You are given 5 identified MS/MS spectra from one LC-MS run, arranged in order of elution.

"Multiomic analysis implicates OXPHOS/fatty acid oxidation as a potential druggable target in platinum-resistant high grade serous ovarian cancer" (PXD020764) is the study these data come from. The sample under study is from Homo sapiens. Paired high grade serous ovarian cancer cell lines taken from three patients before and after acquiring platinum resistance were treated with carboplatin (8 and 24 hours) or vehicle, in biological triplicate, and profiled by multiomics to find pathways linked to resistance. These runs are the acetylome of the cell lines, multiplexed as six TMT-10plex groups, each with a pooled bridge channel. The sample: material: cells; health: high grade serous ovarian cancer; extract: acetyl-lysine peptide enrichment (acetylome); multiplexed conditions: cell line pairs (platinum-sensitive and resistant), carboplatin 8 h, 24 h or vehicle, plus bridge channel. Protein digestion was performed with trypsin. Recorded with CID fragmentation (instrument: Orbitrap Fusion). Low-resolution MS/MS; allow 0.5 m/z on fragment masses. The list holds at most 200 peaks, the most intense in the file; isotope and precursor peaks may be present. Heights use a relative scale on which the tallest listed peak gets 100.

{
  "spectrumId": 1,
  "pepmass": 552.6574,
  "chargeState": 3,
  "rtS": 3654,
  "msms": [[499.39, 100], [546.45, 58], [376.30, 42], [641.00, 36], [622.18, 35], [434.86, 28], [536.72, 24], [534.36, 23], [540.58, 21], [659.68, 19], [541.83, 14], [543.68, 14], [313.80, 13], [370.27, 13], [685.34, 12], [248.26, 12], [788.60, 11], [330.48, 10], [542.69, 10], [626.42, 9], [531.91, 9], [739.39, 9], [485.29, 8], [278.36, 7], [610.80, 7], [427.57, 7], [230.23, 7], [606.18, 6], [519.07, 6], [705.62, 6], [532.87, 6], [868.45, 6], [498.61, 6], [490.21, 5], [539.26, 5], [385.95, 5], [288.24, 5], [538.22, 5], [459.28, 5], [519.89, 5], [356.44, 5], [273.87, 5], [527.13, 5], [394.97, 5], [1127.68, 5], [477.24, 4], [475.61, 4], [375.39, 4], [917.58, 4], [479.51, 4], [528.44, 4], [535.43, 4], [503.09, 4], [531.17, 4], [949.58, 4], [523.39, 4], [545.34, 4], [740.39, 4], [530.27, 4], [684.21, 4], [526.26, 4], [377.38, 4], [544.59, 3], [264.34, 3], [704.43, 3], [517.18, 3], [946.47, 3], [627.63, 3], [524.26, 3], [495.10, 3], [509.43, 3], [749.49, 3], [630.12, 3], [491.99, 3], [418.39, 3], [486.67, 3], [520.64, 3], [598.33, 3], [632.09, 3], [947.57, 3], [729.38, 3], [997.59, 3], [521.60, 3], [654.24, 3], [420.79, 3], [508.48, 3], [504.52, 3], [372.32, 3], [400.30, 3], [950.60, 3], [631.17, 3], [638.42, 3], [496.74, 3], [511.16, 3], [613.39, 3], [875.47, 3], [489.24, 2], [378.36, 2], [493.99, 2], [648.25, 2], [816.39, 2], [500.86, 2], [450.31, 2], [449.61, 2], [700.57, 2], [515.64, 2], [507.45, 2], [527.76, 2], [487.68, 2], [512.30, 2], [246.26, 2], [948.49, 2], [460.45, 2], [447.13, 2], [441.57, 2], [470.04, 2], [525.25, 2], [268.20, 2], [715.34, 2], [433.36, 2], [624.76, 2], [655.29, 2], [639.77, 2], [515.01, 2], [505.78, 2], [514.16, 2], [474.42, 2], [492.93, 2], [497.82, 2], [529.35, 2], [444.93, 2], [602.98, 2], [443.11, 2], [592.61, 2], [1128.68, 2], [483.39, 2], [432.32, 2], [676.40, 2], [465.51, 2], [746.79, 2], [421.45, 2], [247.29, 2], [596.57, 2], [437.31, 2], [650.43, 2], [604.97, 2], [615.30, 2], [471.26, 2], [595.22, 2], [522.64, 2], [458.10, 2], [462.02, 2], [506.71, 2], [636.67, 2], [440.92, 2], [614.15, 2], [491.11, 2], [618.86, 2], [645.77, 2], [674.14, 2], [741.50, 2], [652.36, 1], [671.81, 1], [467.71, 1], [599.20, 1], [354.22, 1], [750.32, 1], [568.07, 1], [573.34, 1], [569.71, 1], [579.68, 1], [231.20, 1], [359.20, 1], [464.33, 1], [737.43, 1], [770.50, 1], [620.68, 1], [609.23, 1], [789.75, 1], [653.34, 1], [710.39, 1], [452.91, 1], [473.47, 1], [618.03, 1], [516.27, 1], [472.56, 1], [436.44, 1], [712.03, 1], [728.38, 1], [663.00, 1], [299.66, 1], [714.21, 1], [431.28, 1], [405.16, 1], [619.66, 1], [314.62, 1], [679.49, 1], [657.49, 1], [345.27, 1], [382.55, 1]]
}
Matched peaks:
313.80 → b4 2+
330.48 → y3 2+
370.27 → b5 2+
376.30 → y1
377.38 → y1 isotope
418.39 → b2
434.86 → b6 2+
499.39 → b7 2+
546.45 → y2
626.42 → b4
641.00 → b9 2+
659.68 → y3
739.39 → b5
740.39 → b5 isotope
788.60 → y4
789.75 → y4 isotope
868.45 → b6
917.58 → y5
997.59 → b7
Candidate: [TMT6plex]-MGHALEEIK[Acetyl]K[TMT6plex] (prob. 99%)
Modifications: a TMT 6/10/11-plex tag on the N-terminus, acetylation on K9 and a TMT 6/10/11-plex tag on K10
Neutral mass: 1654.950 Da

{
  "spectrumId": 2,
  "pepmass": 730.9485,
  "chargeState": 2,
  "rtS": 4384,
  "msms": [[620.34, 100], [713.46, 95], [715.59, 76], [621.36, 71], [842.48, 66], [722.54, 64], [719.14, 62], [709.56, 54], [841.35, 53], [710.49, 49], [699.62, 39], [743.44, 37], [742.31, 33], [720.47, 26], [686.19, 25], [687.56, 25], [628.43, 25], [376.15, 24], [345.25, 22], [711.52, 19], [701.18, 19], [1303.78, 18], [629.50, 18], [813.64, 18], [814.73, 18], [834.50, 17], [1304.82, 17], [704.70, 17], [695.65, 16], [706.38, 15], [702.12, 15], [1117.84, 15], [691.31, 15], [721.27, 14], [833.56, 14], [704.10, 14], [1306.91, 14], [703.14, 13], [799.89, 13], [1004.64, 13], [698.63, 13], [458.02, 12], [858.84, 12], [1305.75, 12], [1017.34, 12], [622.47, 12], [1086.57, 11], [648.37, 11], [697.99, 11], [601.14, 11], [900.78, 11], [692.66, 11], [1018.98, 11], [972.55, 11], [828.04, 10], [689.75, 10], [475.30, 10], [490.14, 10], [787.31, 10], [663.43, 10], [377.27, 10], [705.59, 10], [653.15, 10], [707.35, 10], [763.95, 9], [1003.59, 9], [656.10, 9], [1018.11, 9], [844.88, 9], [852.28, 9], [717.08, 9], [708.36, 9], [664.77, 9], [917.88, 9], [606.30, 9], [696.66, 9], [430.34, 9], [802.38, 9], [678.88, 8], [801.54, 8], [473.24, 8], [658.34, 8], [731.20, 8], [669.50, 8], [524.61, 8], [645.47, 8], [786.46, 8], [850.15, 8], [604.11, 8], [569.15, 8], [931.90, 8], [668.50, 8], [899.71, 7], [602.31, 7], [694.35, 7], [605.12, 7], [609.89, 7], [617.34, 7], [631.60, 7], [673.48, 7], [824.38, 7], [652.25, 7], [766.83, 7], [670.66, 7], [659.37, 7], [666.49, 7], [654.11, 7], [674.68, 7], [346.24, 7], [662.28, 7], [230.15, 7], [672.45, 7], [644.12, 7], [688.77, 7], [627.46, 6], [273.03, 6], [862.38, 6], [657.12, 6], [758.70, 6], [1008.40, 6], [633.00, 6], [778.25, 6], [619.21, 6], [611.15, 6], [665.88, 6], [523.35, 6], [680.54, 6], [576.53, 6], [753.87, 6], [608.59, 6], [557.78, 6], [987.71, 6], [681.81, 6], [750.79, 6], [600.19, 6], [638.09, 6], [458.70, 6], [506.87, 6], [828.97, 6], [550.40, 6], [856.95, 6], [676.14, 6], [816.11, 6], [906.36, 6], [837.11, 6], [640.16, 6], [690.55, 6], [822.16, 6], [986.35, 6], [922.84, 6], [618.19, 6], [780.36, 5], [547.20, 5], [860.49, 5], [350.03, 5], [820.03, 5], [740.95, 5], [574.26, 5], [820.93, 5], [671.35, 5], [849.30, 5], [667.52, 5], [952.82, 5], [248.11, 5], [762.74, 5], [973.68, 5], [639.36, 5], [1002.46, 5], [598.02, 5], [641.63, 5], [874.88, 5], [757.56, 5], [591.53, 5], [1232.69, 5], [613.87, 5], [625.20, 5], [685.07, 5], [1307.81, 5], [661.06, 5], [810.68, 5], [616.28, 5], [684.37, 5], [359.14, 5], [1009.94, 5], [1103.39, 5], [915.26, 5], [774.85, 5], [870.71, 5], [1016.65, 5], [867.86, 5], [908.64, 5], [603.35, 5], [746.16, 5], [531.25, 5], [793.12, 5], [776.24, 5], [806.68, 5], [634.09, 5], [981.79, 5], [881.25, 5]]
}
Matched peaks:
345.25 → b1
376.15 → y1
458.02 → b2
523.35 → y2
620.34 → y3
628.43 → b3
719.14 → y4
742.31 → b4
824.38 → b5-NH3
833.56 → y5
841.35 → b5
1003.59 → y6
Candidate: [TMT6plex]-DIK[Acetyl]NVPFK[TMT6plex] (prob. 99%)
Modifications: a TMT 6/10/11-plex tag on the N-terminus, acetylation on K3 and a TMT 6/10/11-plex tag on K8
Neutral mass: 1459.882 Da

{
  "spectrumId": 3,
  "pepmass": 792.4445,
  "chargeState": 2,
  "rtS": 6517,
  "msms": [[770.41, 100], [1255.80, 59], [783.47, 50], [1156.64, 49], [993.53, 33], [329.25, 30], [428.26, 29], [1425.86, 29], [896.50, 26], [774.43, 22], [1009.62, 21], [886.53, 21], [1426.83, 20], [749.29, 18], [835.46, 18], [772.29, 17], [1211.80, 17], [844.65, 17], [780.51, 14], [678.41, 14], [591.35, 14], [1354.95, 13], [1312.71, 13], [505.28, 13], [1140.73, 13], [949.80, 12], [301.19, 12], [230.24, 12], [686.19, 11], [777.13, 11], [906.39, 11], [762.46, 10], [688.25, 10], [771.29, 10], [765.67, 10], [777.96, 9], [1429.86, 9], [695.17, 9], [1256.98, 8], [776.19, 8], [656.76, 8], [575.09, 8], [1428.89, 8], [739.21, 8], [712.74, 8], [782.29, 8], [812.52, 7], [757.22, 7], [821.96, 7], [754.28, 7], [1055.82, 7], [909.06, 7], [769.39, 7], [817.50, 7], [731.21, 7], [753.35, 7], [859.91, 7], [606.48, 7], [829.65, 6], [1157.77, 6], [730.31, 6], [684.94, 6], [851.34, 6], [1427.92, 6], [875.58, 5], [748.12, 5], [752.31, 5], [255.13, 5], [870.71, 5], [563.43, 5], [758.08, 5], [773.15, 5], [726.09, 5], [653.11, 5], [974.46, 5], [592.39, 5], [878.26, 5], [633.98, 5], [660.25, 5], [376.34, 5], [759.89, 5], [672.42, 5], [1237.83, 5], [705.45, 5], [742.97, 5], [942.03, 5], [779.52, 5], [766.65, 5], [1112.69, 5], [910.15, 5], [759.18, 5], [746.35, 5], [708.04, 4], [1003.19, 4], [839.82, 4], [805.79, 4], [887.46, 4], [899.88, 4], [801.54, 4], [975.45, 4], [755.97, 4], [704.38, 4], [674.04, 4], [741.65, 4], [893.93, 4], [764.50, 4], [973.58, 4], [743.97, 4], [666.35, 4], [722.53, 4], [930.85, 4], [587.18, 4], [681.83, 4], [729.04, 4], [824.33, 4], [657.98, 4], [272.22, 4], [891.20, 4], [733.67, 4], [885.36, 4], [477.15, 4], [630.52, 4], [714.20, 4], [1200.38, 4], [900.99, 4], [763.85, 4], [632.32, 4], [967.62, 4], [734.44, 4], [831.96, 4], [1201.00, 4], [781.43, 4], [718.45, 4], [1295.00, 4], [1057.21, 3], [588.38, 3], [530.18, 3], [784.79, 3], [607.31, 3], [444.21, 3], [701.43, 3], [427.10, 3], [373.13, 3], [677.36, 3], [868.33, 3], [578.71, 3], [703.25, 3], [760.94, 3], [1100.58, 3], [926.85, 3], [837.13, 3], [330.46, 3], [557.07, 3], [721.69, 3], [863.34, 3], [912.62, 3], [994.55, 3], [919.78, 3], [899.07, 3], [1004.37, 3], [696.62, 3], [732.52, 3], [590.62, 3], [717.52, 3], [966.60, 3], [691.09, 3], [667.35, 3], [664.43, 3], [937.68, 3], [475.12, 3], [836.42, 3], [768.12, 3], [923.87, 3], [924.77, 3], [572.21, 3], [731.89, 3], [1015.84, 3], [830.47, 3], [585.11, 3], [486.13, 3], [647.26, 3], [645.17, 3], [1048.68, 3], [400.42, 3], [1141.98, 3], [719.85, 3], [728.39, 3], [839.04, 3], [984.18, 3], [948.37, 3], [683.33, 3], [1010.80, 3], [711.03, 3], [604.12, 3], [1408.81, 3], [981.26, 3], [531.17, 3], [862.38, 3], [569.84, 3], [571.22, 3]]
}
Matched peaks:
272.22 → y2
301.19 → a1
329.25 → b1
373.13 → y3
428.26 → b2
444.21 → y4
591.35 → b3
592.39 → b3 isotope
678.41 → b4
688.25 → y6
783.47 → parent-H2O 2+
835.46 → y7
836.42 → y7 isotope
896.50 → b6
906.39 → y8
993.53 → y9
994.55 → y9 isotope
1009.62 → b7
1010.80 → b7 isotope
1140.73 → b8
1156.64 → y10
1157.77 → y10 isotope
1211.80 → b9
1255.80 → y11
1256.98 → y11 isotope
1312.71 → b10
Candidate: [TMT6plex]-VVYSAFLMATPR (prob. 99%)
Modifications: a TMT 6/10/11-plex tag on the N-terminus
Neutral mass: 1582.874 Da

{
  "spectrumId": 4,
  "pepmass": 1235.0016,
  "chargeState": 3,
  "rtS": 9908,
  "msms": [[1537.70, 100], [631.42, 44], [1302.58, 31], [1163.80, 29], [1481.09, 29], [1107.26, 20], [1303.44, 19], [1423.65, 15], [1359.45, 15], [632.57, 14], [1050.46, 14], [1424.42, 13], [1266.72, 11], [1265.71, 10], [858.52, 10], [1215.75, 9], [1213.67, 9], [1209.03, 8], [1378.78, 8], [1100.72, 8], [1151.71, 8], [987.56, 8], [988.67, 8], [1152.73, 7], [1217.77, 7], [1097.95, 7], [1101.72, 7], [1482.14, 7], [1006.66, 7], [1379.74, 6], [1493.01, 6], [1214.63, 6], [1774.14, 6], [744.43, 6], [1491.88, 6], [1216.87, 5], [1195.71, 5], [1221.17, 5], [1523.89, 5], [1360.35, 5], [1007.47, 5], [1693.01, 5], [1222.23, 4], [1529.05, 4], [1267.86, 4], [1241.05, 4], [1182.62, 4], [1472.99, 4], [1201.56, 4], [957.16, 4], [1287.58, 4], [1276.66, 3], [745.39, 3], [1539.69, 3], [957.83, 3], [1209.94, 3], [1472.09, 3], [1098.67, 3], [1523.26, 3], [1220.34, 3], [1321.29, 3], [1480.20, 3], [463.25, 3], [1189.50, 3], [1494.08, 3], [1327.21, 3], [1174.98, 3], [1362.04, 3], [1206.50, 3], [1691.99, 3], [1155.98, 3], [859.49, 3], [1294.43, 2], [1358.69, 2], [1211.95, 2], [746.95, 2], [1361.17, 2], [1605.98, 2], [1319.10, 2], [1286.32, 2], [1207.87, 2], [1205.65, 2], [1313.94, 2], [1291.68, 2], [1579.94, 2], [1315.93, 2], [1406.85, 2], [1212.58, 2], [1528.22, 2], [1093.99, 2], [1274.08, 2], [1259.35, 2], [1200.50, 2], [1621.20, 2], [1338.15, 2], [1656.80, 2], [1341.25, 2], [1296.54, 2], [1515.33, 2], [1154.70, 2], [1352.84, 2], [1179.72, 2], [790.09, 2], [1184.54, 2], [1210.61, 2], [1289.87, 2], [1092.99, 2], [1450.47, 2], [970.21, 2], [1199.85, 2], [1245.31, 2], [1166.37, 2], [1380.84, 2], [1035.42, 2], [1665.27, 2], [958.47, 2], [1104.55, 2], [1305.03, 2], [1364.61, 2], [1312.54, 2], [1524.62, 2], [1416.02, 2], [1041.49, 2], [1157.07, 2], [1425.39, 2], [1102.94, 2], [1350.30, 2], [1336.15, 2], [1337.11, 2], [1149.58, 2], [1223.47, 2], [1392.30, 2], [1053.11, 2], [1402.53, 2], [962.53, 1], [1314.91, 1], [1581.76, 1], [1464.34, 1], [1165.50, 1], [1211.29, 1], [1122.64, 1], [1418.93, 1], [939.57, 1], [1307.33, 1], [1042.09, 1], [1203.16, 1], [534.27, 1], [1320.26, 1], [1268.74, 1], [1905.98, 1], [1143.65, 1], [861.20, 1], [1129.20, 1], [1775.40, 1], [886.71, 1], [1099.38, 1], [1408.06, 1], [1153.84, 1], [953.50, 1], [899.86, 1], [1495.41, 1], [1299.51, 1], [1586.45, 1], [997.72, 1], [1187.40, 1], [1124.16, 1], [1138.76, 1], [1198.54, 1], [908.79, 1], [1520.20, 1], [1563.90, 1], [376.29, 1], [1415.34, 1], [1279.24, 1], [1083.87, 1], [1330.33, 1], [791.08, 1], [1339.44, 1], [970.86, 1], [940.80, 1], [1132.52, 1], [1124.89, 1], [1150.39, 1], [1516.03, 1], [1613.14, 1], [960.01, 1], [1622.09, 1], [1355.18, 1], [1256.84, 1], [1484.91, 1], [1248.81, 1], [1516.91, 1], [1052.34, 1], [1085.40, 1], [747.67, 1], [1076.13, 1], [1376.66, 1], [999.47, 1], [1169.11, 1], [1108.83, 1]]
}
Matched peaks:
463.25 → y2
631.42 → y4
632.57 → y4 isotope
744.43 → y5
745.39 → y5 isotope
858.52 → y6
859.49 → y6 isotope
957.16 → b15 2+
987.56 → y7
1006.66 → b16 2+
1050.46 → b17 2+
1100.72 → y8
1101.72 → y8 isotope
1151.71 → b8
1152.73 → b8 isotope
1215.75 → y9
1216.87 → y9 isotope
1265.71 → b9
1276.66 → y21 2+
1302.58 → b21 2+
1358.69 → b22 2+
1378.78 → y10
1379.74 → y10 isotope
1423.65 → b23 2+
1480.20 → b24 2+
1691.99 → y13
Candidate: [TMT6plex]-RVYGSFLVNPESGYNVSLLYDLENLPASK[TMT6plex] (prob. 99%)
Modifications: a TMT 6/10/11-plex tag on the N-terminus and a TMT 6/10/11-plex tag on K29
Neutral mass: 3701.983 Da

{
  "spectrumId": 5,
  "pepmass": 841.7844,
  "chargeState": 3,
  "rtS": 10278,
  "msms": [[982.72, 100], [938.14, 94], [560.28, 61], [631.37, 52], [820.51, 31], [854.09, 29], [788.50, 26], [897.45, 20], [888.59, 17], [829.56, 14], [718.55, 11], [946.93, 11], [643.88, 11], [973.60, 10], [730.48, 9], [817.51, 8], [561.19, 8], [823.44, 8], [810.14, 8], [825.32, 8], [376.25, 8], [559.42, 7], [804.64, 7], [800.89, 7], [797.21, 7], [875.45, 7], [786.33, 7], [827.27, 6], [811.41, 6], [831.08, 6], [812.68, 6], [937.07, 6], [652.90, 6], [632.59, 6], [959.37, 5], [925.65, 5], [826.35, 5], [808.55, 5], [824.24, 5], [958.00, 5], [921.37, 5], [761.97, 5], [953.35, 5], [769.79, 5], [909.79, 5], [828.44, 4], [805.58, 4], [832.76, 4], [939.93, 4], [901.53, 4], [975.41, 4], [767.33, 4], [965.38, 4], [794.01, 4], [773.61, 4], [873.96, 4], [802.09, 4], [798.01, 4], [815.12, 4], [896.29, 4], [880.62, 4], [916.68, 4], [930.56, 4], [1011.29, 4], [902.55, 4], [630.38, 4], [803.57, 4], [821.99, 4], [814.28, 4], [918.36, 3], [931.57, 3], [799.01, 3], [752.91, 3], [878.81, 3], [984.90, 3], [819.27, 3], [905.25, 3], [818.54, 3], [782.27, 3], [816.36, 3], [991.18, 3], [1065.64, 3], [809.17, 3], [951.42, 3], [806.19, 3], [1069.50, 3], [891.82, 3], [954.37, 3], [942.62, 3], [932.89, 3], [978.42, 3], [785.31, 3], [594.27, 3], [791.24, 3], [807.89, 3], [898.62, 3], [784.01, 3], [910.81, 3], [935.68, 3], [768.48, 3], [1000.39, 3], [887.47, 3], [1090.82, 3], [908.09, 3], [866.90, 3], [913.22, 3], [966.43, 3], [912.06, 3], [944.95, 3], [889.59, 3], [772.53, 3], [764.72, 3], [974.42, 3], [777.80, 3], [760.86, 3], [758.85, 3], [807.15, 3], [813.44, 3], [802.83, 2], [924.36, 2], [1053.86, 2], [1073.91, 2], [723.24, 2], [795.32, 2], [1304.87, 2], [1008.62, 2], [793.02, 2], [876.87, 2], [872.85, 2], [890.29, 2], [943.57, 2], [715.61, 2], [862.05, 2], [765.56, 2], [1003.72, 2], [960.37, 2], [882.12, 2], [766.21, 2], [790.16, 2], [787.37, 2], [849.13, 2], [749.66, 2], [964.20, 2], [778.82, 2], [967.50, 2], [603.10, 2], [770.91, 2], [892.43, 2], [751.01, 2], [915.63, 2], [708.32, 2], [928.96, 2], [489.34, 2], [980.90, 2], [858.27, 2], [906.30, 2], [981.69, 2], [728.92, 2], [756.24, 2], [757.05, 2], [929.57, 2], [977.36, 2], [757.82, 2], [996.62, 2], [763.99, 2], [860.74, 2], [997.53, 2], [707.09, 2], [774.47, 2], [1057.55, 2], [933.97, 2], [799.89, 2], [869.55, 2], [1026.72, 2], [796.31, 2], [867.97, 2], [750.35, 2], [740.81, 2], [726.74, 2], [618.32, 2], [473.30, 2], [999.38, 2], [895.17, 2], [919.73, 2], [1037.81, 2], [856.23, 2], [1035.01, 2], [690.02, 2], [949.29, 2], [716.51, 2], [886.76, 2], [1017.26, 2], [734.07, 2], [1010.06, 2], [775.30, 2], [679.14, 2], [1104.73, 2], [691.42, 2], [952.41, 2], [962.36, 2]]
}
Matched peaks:
376.25 → y1
560.28 → y3
561.19 → y3 isotope
631.37 → y4
643.88 → b10-H2O 2+
718.55 → b11 2+
730.48 → y5
788.50 → b13-H2O 2+
817.51 → y6
818.54 → y6 isotope
854.09 → b14 2+
888.59 → b15-H2O 2+
897.45 → b15 2+
930.56 → y7
938.14 → b16-H2O 2+
946.93 → b16 2+
973.60 → b17-H2O 2+ or b7
982.72 → b17 2+
Candidate: [TMT6plex]-DSWNAGIMTVMSALSVAPSK[TMT6plex] (prob. 99%)
Modifications: a TMT 6/10/11-plex tag on the N-terminus and a TMT 6/10/11-plex tag on K20
Neutral mass: 2522.331 Da